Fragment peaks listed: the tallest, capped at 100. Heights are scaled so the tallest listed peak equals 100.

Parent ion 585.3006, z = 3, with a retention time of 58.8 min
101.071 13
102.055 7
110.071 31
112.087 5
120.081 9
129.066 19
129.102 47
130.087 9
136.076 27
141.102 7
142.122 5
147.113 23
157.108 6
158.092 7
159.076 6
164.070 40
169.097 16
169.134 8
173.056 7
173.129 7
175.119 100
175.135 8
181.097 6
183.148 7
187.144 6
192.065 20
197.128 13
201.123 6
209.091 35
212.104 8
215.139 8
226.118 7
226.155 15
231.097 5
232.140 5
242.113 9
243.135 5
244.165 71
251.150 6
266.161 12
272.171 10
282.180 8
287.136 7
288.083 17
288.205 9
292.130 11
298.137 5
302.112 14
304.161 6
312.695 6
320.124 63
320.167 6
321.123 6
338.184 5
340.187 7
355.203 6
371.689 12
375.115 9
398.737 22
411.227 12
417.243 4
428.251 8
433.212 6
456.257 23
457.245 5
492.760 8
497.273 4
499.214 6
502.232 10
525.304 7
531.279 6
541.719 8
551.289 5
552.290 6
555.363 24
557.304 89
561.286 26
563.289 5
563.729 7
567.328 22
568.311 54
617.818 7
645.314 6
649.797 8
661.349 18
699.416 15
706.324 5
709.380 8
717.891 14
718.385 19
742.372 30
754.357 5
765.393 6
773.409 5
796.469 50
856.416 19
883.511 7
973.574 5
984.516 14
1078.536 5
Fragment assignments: y_1 +K = 147.11, y_2 +P = 244.17, y_5 +ASE = 531.28, y_6 +N = 645.31, y_7 +P = 742.37, y_7^2 = 371.69, y_8 +N = 856.42, y_9 +K = 984.52, y_9^2 = 492.76, y_10^2 +H = 561.29, y_11^2 +I = 617.82, y_12^2 +S = 661.35, y_13^2 +L = 717.89, b_1 +(+27.99)-Y = 192.07, b_2 +Q = 320.12, b_3 +L = 433.21, y_1-18 = 129.10, y_1-17 = 130.09, y_2-18 = 226.16, y_3-18 = 355.20, y_10-18^2 = 552.29, y_13-17^2 = 709.38, y_14-17^2 = 773.41, b_2-18 = 302.11, b_4-18 = 502.23, a_1 = 164.07, a_2 = 292.13, internal SIH = 338.18, internal PNASE = 499.21, Imm-Q = 101.07, Imm-E = 102.06, Imm-H = 110.07, Imm-Y = 136.08
Hits: {"(+27.99)-YQLSIHKNPNASEPK": "85%"}
Monoisotopic mass: 1752.8795 Da; Intensity explained: 41%; Bond coverage: 12 of 14; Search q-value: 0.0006; Taxon: Mus musculus; Precursor neutral mass: 1752.880 Da; Residues whose order the peaks leave open: A11-E13

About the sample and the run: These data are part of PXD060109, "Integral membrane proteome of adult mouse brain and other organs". The sample originates from Mus musculus. Recorded for this sample: genotype: wild type; material: kidney; extract: integral membrane fraction (carbonate-extracted); time: adult. Proteins were cut into peptides with trypsin.